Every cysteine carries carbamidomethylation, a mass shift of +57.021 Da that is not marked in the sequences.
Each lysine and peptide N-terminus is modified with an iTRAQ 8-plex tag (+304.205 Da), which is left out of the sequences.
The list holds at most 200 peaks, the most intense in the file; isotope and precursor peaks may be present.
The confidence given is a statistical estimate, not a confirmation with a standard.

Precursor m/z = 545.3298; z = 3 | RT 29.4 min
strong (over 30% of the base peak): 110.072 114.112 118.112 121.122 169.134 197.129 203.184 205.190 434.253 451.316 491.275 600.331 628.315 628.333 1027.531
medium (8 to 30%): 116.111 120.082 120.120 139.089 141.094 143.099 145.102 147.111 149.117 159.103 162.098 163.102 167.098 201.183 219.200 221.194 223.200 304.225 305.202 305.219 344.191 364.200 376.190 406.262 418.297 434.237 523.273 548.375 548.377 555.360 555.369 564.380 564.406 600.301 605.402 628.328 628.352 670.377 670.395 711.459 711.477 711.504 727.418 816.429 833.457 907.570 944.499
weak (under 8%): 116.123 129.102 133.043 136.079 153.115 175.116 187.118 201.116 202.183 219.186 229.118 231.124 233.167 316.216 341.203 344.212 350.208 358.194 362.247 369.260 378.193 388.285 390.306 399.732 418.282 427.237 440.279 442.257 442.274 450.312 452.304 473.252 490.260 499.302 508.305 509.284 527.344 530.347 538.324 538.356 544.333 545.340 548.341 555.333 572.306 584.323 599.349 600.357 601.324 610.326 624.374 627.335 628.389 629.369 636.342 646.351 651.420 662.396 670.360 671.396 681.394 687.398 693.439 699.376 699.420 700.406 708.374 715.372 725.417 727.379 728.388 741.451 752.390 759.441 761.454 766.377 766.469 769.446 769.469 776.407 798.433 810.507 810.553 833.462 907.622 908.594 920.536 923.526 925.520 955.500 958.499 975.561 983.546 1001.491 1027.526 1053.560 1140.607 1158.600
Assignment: EGHVPVFIK
ID confidence: almost certain
PTMs: only the fixed ones; Elemental formula: C63[13C]14H124N18[15N]2O18; Mass error: -8.4 ppm; Explained intensity: 37%; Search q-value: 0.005; From protein: Titin (TTN, A0ABI8A553); Location: 3809-3817
Annotation:
* 110.072 = Imm-H
* 114.112 = reporter ion
* 116.111 = reporter ion
* 118.112 = reporter ion
* 120.120 = reporter ion
* 121.122 = reporter ion
* 364.200 = b4(2+)
* 406.262 = a1
* 434.253 = b1
* 451.316 = y1
* 491.275 = b2
* 564.406 = y2
* 600.331 = a3
* 610.326 = b3-18
* 628.333 = b3
* 711.477 = y3
* 727.418 = b4
* 810.553 = y4
* 923.526 = b6

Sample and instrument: Derived from Felis catus. The sample: time: 7 days post-infection. Digestion: trypsin. The peptides were measured on TripleTOF 5600.